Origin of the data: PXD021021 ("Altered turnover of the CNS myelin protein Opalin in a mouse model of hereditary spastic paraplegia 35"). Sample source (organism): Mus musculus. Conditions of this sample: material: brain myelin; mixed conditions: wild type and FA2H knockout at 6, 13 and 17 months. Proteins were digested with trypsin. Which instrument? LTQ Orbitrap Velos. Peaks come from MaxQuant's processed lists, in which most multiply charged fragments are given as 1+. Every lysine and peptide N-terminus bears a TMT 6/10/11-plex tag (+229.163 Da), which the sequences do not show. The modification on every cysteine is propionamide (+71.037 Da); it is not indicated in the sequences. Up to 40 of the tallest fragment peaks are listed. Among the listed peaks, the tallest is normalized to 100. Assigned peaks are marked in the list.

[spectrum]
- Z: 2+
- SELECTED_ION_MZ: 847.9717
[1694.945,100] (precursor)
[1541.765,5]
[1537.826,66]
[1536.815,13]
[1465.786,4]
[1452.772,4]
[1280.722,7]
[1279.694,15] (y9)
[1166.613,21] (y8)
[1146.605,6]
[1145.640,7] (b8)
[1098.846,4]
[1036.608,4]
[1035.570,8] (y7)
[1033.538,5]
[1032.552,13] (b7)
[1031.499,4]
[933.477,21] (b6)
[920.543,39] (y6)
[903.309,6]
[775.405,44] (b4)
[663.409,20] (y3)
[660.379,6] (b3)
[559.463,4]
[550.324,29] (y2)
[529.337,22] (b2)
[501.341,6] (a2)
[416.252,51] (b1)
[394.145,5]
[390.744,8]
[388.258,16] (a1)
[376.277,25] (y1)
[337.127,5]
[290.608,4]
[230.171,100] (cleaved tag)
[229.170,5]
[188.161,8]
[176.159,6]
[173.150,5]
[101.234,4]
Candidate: WLMDGTVLCK (almost certain, 99%)
Chemical formula: C71[13C]8H129N15[15N]2O19S2
Precursor error: -0.7 ppm
Matched intensity: 75%
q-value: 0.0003
Observed mass: 1693.929 Da
Stretches of unproven order: G5-T6